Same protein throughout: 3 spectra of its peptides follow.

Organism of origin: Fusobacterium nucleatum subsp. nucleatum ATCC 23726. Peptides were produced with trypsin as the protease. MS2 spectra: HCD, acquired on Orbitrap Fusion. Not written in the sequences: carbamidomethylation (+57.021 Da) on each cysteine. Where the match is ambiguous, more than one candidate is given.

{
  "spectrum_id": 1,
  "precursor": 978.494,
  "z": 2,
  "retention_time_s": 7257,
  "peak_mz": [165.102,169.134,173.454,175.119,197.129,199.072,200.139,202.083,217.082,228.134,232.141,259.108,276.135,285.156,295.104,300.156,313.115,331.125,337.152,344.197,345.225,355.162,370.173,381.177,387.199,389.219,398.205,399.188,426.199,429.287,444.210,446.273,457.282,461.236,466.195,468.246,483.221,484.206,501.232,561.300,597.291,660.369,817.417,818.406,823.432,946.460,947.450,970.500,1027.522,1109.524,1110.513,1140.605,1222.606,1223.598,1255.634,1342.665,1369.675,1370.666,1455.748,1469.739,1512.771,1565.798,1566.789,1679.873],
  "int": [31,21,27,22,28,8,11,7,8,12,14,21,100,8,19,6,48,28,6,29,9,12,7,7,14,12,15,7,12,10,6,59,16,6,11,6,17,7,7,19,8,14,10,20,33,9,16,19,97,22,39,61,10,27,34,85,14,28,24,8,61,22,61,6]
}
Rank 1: ESNLGLSDIGFYVDTLGR
Estimated probability: 99%
Also possible: none in contention
Annotation:
| m/z | ion |
|---|---|
| 1027.52 | y9+ |
| 1342.67 | y12+ |
| 1512.77 | y14+ |
| 1140.61 | y10+ |
| 446.27 | y4+ |
| 313.12 | b3-H2O+ |
| 1255.63 | y11+ |
| 823.43 | y7+ |
| 331.13 | b3+ |
| 1455.75 | y13+ |
| 175.12 | y1+ |
| 561.30 | y5+ |
| 970.50 | y8+ |
| 483.22 | b5-H2O+ |
| 660.37 | y6+ |
| 232.14 | y2+ |
| 228.13 | internal NL |
| 426.20 | b4-H2O+ |
| 200.14 | internal NL-CO |
| 345.23 | y3+ |
| 199.07 | b2-H2O+ |
| 285.16 | internal NLG |
| 597.29 | b6-NH3+ |
| 217.08 | b2+ |
| 501.23 | b5+ |
| 202.08 | internal SN |
| 484.21 | b5-NH3+ |
| 444.21 | b4+ |
Probably co-isolated: FQLPVFLYESTATAPNR [z=2] - b2+ 276.14, b3+ 389.22, y8+ 817.42, y9+ 946.46, y10+ 1109.52, y11+ 1222.61, y12+ 1369.68, y14+ 1565.80

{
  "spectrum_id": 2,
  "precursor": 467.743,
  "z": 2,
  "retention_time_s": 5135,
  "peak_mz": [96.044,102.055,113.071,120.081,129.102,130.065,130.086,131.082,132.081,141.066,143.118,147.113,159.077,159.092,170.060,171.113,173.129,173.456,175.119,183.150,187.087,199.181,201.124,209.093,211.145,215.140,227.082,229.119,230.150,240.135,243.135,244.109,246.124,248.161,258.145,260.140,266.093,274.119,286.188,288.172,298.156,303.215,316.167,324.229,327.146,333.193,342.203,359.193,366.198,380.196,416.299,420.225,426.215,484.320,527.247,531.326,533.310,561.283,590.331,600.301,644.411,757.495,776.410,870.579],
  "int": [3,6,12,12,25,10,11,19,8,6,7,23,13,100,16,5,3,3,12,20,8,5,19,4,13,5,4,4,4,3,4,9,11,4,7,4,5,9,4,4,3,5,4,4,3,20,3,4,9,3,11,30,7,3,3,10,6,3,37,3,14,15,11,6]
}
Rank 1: GTWGISWK
Estimated probability: 99%
Also possible: none in contention
Annotation:
| m/z | ion |
|---|---|
| 159.09 | immonium W |
| 590.33 | y5+ |
| 420.23 | y3+ |
| 129.10 | y1-H2O+ |
| 147.11 | y1+ |
| 333.19 | y2+ |
| 131.08 | a2+ |
| 201.12 | internal IS |
| 159.08 | b2+ |
| 246.12 | internal SW-CO |
| 776.41 | y6+ |
| 130.09 | y1-NH3+ |
| 244.11 | internal WG |
| 274.12 | internal SW |
| 143.12 | internal GI-CO |
| 258.15 | internal GIS |
| 141.07 | b2-H2O+ |
| 533.31 | y4+ |
| 171.11 | internal GI |
| 316.17 | y2-NH3+ |
| 380.20 | y6-NH3++ |
| 240.14 | internal GIS-H2O |
| 327.15 | b3-H2O+ |
| 173.13 | internal IS-CO |

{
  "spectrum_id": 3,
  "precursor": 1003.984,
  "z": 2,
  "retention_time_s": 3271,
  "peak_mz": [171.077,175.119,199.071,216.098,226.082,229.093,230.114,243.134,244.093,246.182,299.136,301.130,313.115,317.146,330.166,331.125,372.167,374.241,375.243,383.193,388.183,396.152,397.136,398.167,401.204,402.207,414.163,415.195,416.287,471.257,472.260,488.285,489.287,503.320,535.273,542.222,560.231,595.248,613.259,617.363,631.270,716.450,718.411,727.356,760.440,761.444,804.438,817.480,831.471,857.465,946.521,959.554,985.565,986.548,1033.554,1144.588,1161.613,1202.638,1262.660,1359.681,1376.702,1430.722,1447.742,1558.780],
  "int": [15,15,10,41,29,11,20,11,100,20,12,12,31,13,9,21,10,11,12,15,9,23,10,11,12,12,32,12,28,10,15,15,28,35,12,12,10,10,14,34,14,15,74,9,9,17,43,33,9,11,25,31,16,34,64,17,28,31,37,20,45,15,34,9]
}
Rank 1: NESTQANTQSEVTNSGLVK
Estimated probability: 98%
Also possible: none in contention
Annotation:
| m/z | ion |
|---|---|
| 244.09 | b2+ |
| 718.41 | y7+ |
| 1033.55 | y10+ |
| 1376.70 | y13+ |
| 216.10 | a2+ |
| 1262.66 | y12+ |
| 503.32 | y5+ |
| 617.36 | y6+ |
| 1447.74 | y14+ |
| 817.48 | y8+ |
| 414.16 | b4-H2O+ |
| 313.12 | b3-H2O+ |
| 226.08 | b2-H2O+ |
| 416.29 | y4+ |
| 1161.61 | y11+ |
| 946.52 | y9+ |
| 331.13 | b3+ |
| 230.11 | internal TQ |
| 246.18 | y2+ |
| 1359.68 | y13-NH3+ |
| 1144.59 | y11-NH3+ |
| 1430.72 | y14-NH3+ |
| 613.26 | b6-H2O+ |
| 631.27 | b6+ |
| 317.15 | internal STQ |
| 299.14 | internal STQ-H2O |
| 542.22 | b5-H2O+ |
| 415.20 | internal TQAN |
| 560.23 | b5+ |
| 1558.78 | y15-NH3+ |
| 388.18 | internal STQA |
| 330.17 | internal EVT |

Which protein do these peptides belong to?
Outer membrane autotransporter barrel domain protein (HMPREF0397_0489, D5RBA4).